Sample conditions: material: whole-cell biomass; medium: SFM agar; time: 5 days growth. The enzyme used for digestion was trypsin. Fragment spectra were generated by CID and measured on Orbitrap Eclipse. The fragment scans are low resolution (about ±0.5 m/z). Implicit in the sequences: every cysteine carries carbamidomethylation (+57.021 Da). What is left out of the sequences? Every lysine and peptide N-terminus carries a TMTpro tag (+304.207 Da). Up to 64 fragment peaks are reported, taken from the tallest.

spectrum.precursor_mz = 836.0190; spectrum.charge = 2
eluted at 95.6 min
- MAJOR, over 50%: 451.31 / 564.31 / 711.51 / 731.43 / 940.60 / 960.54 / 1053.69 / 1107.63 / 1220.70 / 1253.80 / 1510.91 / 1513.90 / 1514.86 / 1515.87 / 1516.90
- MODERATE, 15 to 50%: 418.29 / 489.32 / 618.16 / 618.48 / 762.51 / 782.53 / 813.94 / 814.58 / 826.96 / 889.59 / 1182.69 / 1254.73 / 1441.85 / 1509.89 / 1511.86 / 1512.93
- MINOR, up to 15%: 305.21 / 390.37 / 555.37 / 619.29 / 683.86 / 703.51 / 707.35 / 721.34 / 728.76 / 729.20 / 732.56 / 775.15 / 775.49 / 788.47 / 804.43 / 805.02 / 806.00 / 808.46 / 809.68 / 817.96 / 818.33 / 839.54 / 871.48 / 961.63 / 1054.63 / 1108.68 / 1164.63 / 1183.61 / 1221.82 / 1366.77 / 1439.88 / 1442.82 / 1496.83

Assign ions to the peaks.
y1 +K: 451.31
y2 +L: 564.31
y3 +F: 711.51
y4 +A: 782.53
y5 +G: 839.54
y6 +T: 940.60
y7 +I: 1053.69
y8 +E: 1182.69
y9 +A: 1253.80
b1 +L: 418.29
b2 +A: 489.32
b3 +E: 618.48
b4 +I: 731.43
b6 +TG: 889.59
b7 +A: 960.54
b8 +F: 1107.63
b9 +L: 1220.70
y8-H2O: 1164.63
b5-H2O: 814.58
b6-H2O: 871.48
a1: 390.37
a4: 703.51
a5: 804.43
precursor-H2O(2+): 826.96
b3+i: 619.29
b4+i: 732.56
b7+i: 961.63
y7+i: 1054.63
b8+i: 1108.68
y8+i: 1183.61
b9+i: 1221.82
y9+i: 1254.73

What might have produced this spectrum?
  LAEITGAFLK	very strong, 99%

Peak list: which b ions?
b1, b2, b3, b4, b6, b7, b8 and b9.

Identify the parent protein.
Uroporphyrinogen decarboxylase (hemE, A0A291QHD5), residues 195 to 204.

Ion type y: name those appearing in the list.
y1, y2, y3, y4, y5, y6, y7, y8 and y9.

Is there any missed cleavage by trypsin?
No missed sites.